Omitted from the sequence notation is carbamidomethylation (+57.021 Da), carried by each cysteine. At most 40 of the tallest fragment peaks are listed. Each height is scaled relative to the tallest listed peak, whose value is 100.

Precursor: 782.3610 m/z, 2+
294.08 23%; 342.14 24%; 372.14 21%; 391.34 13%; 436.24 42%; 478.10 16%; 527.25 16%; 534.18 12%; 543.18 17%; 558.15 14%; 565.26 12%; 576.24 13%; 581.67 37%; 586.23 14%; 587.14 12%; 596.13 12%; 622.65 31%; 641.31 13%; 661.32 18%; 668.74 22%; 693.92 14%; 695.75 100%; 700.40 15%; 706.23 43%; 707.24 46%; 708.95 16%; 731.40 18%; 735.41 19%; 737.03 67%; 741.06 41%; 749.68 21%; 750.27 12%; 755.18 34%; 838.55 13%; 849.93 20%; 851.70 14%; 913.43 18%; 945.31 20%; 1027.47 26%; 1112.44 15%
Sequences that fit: {"M[+15.9949]PDLNANNIEAAM[+15.9949]K": "90%"}
Elemental formula: C63H106N18O24S2
Calculated monoisotopic mass: 1562.7069 Da
Precursor error: +0.4 ppm
Explained intensity: 16%
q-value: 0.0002
From protein: Large ribosomal subunit protein uL11 (rplK, Q119S6)
Protein positions: 113-126
Organism: Trichodesmium erythraeum
Measured neutral mass: 1562.707 Da
Assigned peaks:
ion	m/z
y2	294.08
y4	436.24
y5	565.26
y13^2	708.95
y6-NH3	661.32
b3-H2O	342.14
b6-NH3	641.31

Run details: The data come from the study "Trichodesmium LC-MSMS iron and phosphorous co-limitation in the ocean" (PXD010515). Organism(s): Trichodesmium erythraeum IMS101. Conditions of this sample: strain: IMS101. Digested with trypsin. The instrument was Orbitrap Fusion. Expect fragment mass errors of up to 0.5 m/z.